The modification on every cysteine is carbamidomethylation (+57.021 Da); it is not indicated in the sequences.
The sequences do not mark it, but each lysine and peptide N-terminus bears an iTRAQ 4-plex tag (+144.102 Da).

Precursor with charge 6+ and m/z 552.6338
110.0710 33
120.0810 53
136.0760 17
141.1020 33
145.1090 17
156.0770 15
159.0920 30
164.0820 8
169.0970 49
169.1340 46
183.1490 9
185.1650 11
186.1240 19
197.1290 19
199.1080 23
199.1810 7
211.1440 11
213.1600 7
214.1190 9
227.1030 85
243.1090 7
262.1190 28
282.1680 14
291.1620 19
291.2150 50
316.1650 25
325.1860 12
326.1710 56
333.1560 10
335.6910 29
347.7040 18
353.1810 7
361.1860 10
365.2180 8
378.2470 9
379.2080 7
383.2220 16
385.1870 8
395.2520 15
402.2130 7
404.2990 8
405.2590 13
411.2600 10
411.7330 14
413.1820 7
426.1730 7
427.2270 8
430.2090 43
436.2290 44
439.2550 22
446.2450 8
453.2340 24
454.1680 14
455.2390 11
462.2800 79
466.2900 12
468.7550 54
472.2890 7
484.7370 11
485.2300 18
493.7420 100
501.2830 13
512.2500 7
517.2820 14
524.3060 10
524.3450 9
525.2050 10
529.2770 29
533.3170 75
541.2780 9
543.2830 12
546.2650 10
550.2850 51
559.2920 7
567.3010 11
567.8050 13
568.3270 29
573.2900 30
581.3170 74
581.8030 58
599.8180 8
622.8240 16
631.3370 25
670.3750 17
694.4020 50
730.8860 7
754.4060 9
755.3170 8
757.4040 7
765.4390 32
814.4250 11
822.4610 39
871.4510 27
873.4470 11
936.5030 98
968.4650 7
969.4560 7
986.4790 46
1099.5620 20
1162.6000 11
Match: HIADLAGNPEVILPVPAFNVIN[Deamidated]GGSHAGNK (0.99)
PTMs: deamidation on N22 | Theoretical neutral mass: 3309.7713 Da | Precursor error: -3.7 ppm | Intensity explained: 84% | Bonds covered: 23 of 29 | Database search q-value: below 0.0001 | Order not fixed by the main ion series: I12-V15, P16-N19
Fragment ions: {"110.07": "imm. H", "120.08": "imm. F", "141.10": "int(PA-CO)", "145.11": "tag ion", "169.10": "int(PA)", "169.13": "int(PV-CO)", "183.15": "int(LP-CO)", "185.17": "int(VI-CO)", "186.12": "int(NV-CO)", "197.13": "int(PV)", "199.11": "int(PE-CO)", "211.14": "int(LP)", "213.16": "int(VI)", "214.12": "int(NV)", "227.10": "int(PE)", "243.11": "int(AGN)", "262.12": "int(FN)", "282.17": "b1", "291.16": "b4^2", "291.22": "y1", "316.17": "int(PAF)", "326.17": "int(PEV)", "333.16": "int(AFN)", "335.69": "y5^2", "347.70": "b5^2", "361.19": "int(FNV)", "365.22": "int(PVPA)", "379.21": "y6^2", "383.22": "b6^2", "395.25": "b2", "405.26": "y2", "411.73": "b7^2", "427.23": "y8-H2O^2", "430.21": "int(PAFN)", "436.23": "y8^2", "439.26": "int(PEVI)", "462.28": "y3", "466.29": "b3", "468.76": "b8^2", "484.74": "y9-H2O^2", "485.23": "y9-NH3^2", "493.74": "y9^2", "517.28": "b9^2", "529.28": "int(PAFNV)", "533.32": "y4", "541.28": "y10-H2O^2", "543.28": "y15^3", "550.29": "y10^2", "573.29": "b10-NH3^2", "581.32": "b4", "581.80": "b10^2", "599.82": "y11^2", "622.82": "b11-NH3^2", "631.34": "b11^2", "670.38": "y5", "694.40": "b5", "757.40": "y6", "765.44": "b6", "814.43": "y7", "822.46": "b7", "871.45": "y8", "936.50": "b8", "968.47": "y9-H2O", "969.46": "y9-NH3", "986.48": "y9", "1099.56": "y10", "1162.60": "b10"}

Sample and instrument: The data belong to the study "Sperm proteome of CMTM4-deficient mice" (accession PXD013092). Material from Mus musculus was analysed. Protein cleavage by trypsin. The data come from Q Exactive.